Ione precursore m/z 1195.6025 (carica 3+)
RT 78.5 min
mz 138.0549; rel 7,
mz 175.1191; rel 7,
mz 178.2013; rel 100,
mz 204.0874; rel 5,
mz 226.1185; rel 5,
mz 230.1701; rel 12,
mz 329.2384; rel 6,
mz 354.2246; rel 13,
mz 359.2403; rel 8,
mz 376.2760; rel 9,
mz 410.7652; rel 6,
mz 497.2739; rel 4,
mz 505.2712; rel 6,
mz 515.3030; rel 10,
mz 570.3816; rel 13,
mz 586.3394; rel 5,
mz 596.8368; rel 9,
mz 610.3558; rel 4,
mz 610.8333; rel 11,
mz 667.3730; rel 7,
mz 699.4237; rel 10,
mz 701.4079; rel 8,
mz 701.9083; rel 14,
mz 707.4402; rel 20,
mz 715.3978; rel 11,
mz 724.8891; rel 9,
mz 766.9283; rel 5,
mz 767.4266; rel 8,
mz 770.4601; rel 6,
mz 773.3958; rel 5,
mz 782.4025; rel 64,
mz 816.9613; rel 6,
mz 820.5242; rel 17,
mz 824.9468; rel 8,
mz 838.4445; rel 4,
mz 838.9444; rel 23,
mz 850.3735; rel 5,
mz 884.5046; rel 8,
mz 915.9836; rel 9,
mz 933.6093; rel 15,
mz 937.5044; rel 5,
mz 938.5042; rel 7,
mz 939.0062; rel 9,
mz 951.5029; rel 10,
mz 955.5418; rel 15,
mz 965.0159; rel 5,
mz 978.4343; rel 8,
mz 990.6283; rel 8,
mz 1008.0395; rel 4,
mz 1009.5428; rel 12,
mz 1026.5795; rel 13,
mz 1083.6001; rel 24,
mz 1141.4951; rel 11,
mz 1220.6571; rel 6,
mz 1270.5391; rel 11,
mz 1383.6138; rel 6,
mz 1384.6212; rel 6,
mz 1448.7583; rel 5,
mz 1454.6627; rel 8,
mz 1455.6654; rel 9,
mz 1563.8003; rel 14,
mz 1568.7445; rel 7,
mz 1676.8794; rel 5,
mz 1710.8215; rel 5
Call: (+229.16)-VLGAHILGPGAGEMVN(+0.98)EAALALEYGASC(+57.02)EDIAR - 75%
Assigned peaks: b5 707.4402, b6 820.5242, b7 933.6093, b4 570.3816, b5^2 354.2246, b19^2 1009.5428, tag ion 230.1701, y11 1270.5391, y10 1141.4951, y13 isotope 1455.6654, b17^2 isotope 939.0062, b14^2 isotope 767.4266, b8 990.6283, y3 359.2403, y9 978.4343, b13^2 701.4079, y13 1454.6627, y1 175.1191, b17^2 938.5042, y12 isotope 1384.6212, b6^2 410.7652, b1 329.2384, y12 1383.6138, b14^2 766.9283, int(PGA) 226.1185, y7 850.3735, b18-H2O^2 965.0159

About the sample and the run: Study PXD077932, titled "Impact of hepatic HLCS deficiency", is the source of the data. In terms of species, the sample is from Mus musculus. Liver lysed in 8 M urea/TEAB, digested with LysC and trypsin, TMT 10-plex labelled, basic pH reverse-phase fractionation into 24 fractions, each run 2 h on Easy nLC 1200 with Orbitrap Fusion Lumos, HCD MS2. Sample details: run type: fraction series; material: liver; genotype: Hlcs floxed; time: 24 h fasted; tmt mix: eGFP-injected control and iCre-injected Hlcs liver knockout; fraction: 7. Proteins were proteolysed with trypsin. Instrument: Orbitrap Fusion Lumos (fragmentation by HCD).